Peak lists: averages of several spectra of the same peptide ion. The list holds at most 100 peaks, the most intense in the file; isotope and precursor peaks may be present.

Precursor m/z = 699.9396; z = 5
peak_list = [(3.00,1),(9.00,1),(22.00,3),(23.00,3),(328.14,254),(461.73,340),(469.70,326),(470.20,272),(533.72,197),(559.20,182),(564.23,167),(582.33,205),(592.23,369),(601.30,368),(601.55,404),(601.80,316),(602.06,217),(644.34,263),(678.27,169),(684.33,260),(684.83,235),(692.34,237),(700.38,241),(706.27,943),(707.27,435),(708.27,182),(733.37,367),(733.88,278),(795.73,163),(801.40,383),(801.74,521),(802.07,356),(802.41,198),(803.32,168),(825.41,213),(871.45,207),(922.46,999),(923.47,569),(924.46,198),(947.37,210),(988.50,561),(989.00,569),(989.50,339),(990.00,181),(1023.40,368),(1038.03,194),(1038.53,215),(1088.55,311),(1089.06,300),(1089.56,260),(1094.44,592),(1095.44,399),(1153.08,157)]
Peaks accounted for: 582.33 [y5], 825.41 [y7 +NE], 922.46 [y8 +P], 461.73 [y8++], 733.37 [y13++], 871.45 [y15++ +YI], 988.50 [y17++ +SF], 1038.03 [y18++ +V], 1088.55 [y19++ +T], 1153.08 [y20++ +E], 801.40 [y21+++ +P], 592.23 [b4], 706.27 [b5 +N], 803.32 [b6 +P], 1023.40 [b8 +YG], 1094.44 [b9 +A], 564.23 [a4], 678.27 [a5], 328.14 [internal PET], 559.20 [internal C(cam)FHN], 707.27 [b5 M+1], 708.27 [b5 M+2], 733.88 [y13++ M+1], 801.74 [y21+++ M+1], 802.07 [y21+++ M+2], 802.41 [y21+++ M+3], 923.47 [y8 M+1], 924.46 [y8 M+2], 989.00 [y17++ M+1], 989.50 [y17++ M+2], 990.00 [y17++ M+3], 1038.53 [y18++ M+1], 1089.06 [y19++ M+1], 1089.56 [y19++ M+2], 1095.44 [b9 M+1]
Candidate: FC(cam)FHNPYGAPETVSFYIHVGHIPNEHNLAK
Chance of being right: 90%
Modified residues: carbamidomethylation on C2 | Chemical formula: C162H227N43O43S | Calculated mass: 3494.6619 Da | Explained intensity: 77% | Order taken from the database: F1-H4, Y7-G8, S14-F15, Y16-I17, H18-I22, N24-E25, H26-K30

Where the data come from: Material from Zea mays was analysed. The spectra were recorded with CID fragmentation.